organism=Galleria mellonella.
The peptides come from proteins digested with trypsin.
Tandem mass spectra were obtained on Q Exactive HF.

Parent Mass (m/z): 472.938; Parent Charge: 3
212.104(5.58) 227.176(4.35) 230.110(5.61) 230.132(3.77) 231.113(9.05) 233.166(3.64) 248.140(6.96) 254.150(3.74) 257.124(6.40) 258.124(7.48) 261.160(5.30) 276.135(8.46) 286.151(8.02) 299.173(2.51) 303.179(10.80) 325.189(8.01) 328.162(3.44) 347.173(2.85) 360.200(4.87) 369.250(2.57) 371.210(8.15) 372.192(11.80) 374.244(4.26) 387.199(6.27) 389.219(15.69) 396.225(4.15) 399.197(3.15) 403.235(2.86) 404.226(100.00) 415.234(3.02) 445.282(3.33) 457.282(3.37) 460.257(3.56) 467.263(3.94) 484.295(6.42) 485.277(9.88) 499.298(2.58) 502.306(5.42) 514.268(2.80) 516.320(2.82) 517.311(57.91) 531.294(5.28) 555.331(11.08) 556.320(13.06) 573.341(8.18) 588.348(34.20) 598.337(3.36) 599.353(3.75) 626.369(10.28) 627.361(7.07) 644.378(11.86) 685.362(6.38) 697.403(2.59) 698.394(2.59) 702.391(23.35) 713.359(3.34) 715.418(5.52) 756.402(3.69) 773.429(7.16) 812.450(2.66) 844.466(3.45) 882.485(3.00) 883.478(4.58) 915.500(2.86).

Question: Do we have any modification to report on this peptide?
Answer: Nope.

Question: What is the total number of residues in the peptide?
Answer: Length: 13 residues.

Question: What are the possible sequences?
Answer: QFLLAAANAITQR (0.99)

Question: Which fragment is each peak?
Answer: 303.179 y2, 404.226 y3, 517.311 y4, 588.348 y5, 702.391 y6, 773.429 y7, 844.466 y8, 915.500 y9, 276.135 b2, 389.219 b3, 502.306 b4, 573.341 b5, 644.378 b6, 715.418 b7, 286.151 y2-17, 387.199 y3-17, 499.298 y4-18, 685.362 y6-17, 756.402 y7-17, 258.124 b2-18, 371.210 b3-18, 372.192 b3-17, 484.295 b4-18, 485.277 b4-17, 555.331 b5-18, 556.320 b5-17, 626.369 b6-18, 697.403 b7-18, 698.394 b7-17, 882.485 b9-18, 883.478 b9-17, 248.140 a2, 467.263 parent-17^3, 227.176 internal LL, 233.166 internal FL-28, 257.124 internal AAN, 261.160 internal FL, 299.173 internal NAI, 328.162 internal AAAN, 369.250 internal LLAA, 374.244 internal FLL, 445.282 internal FLLA

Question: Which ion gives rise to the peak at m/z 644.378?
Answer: The m/z 644.378 peak is b6, meaning the first 6 residues (QFLLAA), charge 1+.

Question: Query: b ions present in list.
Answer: b2, b3, b4, b5, b6 and b7.

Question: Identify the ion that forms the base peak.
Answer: The peak at m/z 404.226 comes from y3, that is, the last 3 residues (TQR), charge 1+.